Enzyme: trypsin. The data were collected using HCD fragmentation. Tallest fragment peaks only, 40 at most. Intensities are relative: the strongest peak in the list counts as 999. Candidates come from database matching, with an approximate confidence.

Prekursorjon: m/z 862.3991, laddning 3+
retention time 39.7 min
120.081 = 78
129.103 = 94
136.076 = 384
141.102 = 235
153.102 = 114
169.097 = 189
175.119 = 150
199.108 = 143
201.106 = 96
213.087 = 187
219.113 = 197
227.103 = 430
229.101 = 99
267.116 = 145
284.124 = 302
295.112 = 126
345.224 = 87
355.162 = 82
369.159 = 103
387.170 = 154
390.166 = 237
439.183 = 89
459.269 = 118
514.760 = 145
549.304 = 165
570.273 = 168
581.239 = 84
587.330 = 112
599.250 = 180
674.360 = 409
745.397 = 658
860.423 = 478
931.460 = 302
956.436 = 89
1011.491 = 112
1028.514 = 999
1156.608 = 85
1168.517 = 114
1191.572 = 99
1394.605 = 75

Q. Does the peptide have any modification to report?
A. No modification to report.

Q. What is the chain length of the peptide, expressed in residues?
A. 23 residues in total.

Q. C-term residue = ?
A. R (arginine).

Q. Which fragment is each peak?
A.
m/z 175.119: y1 +R
m/z 345.224: y3 +GI
m/z 459.269: y4 +N
m/z 587.330: y5 +Q
m/z 674.360: y6 +S
m/z 745.397: y7 +A
m/z 860.423: y8 +D
m/z 931.460: y9 +A
m/z 1028.514: y10 +P
m/z 514.760: y10²⁺
m/z 1191.572: y11 +Y
m/z 570.273: b4
m/z 956.436: b8
m/z 1168.517: b10 +PD
m/z 1394.605: b12 +PE
m/z 1011.491: y10-NH3
m/z 141.102: int. PA-CO
m/z 169.097: int. PA
m/z 199.108: int. TP
m/z 201.106: int. PM-CO
m/z 213.087: int. PD
m/z 227.103: int. PE
m/z 229.101: int. PM
m/z 267.116: int. YM-CO
m/z 284.124: int. PAD
m/z 295.112: int. YM
m/z 355.162: int. PADA
m/z 387.170: int. PMGT
m/z 390.166: int. PEY
m/z 439.183: int. PDPE
m/z 599.250: int. PMGTPD
m/z 120.081: imm F
m/z 136.076: imm Y

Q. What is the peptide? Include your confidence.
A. KYMFPMGTPDPEYPADASQNGIR [99%]

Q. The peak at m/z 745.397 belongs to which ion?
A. The peak at m/z 745.397 is the ion y7, which here means the last 7 residues (ASQNGIR), charge 1+.

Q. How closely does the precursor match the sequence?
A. Expected m/z 862.3982; deviation +1.1 ppm.

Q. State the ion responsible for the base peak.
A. Ion: y10. m/z: 1028.514. Corresponds to the last 10 residues (PADASQNGIR), charge 1+.